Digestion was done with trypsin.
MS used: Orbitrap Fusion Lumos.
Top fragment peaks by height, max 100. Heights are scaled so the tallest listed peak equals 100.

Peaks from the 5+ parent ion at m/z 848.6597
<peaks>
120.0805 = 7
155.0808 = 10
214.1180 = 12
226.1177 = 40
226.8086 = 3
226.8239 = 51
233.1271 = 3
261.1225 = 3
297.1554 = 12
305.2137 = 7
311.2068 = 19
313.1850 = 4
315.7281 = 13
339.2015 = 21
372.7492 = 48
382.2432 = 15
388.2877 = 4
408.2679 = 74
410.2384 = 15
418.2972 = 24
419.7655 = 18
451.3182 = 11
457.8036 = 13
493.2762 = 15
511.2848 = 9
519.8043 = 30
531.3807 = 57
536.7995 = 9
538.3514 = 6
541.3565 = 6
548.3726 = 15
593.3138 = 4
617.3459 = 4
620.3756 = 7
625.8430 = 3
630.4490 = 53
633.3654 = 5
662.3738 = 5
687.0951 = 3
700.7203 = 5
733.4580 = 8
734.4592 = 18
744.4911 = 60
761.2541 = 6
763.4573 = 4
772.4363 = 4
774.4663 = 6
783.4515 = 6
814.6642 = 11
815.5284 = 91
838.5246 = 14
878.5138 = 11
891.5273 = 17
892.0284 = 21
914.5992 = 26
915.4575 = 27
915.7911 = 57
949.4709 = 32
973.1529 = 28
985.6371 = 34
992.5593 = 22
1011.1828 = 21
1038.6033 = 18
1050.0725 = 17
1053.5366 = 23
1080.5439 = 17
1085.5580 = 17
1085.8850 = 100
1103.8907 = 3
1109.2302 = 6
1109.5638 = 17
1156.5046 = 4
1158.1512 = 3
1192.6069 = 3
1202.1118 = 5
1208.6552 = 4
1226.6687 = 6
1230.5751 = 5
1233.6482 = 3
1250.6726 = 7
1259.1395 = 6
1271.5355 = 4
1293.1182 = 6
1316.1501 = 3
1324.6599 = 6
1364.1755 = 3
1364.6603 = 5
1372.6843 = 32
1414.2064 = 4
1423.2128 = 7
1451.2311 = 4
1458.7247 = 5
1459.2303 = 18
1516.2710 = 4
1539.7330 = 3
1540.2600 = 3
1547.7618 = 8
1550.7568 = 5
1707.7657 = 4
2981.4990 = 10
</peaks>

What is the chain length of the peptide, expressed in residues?
A total of 35 residues.

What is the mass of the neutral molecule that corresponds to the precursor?
Take the m/z, subtract 1.00728, multiply what remains by 5, and you get 4238.262 Da.

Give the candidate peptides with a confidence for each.
[TMTpro]-ILVNAVAPGAIATPMNGMDDSDVK[TMTpro]PDAEPSIPLRR
Reliability: confident

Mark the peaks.
541.3565 is y4+ | 838.5246 is y7+ +PSI | 419.7655 is y7++ | 1038.6033 is y9+ +AE | 519.8043 is y9++ | 1250.6726 is y11+ +PD | 625.8430 is y11++ | 891.5273 is y13++ +VK[TMTpro] | 992.5593 is y15++ +SD | 1050.0725 is y16++ +D | 1372.6843 is y22++ | 915.4575 is y22+++ | 1423.2128 is y23++ +T | 1458.7247 is y24++ +A | 1085.5580 is y28+++ | 1109.2302 is y29+++ +A | 418.2972 is b1+ +[TMTpro]-I | 531.3807 is b2+ +L | 630.4490 is b3+ +V | 744.4911 is b4+ +N | 815.5284 is b5+ +A | 914.5992 is b6+ +V | 985.6371 is b7+ +A | 1233.6482 is y11-NH3+ | 1192.6069 is y19-H2O++ | 1364.1755 is y22-NH3++ | 1414.2064 is y23-H2O++ | 226.1177 is int. APG | 297.1554 is int. APGA | 313.1850 is int. GAIA | 339.2015 is int. AVAP | 410.2384 is int. PGAIA | 511.2848 is int. PGAIAT | 305.2137 is whole tag | 892.0284 is y13++ iso1 | 915.7911 is y22+++ iso1 | 1109.5638 is y29+++ iso1

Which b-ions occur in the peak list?
b1, b2, b3, b4, b5, b6 and b7.

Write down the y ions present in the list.
y4, y7, y9, y11, y13, y15, y16, y22, y23, y24, y28 and y29.

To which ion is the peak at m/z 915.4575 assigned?
Identity of m/z 915.4575: y22+++ - the last 22 residues (PMNGMDDSDVKPDAEPSIPLRR), charge 3+.